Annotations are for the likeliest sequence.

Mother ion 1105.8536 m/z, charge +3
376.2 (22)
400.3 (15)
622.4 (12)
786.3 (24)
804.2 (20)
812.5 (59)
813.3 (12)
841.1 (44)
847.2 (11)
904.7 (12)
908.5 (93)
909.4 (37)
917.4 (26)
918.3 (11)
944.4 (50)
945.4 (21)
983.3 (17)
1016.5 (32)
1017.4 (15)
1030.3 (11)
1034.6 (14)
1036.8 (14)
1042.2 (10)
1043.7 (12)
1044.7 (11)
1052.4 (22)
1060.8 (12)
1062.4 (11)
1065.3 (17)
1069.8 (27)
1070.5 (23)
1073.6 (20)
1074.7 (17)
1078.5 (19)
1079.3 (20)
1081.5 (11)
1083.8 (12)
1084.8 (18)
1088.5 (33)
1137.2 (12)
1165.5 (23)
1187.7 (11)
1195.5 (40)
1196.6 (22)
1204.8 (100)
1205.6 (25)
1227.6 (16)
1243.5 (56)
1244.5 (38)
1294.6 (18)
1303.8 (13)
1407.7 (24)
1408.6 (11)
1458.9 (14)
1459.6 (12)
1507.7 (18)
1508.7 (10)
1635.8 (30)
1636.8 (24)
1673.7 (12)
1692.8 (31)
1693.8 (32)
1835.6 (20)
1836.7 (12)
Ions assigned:
944.4	y10
1243.5	y13 +P[+15.9949]GE
622.4	y13++
812.5	y17++
841.1	y18++ +G
904.7	y19++ +Q
1204.8	y25++
1458.9	y31++
400.3	b2 +[+229.1629]-GL
908.5	b8
1078.5	b10 +P[+15.9949]G
1303.8	b12 +PQ
1507.7	b14 +GF
1635.8	b15 +Q
1692.8	b16 +G
847.2	b16++
1036.8	b20++
1195.5	y25-H2O++
909.4	b8 13C
945.4	y10 13C
1244.5	y13 13C
1508.7	b14 13C
1636.8	b15 13C
1693.8	b16 13C
Sequences that fit:
1. [+229.1629]-GLP[+15.9949]GPP[+15.9949]GAP[+15.9949]GPQGFQGPPGEP[+15.9949]GEP[+15.9949]GGSGPMGP[+15.9949]R, less likely
Precursor neutral mass: 3314.539 Da

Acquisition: Sample source (organism): Mus musculus. The protease used was trypsin. Acquired on Orbitrap Fusion Lumos with CID. MS2 resolution: low (0.5 m/z tolerance).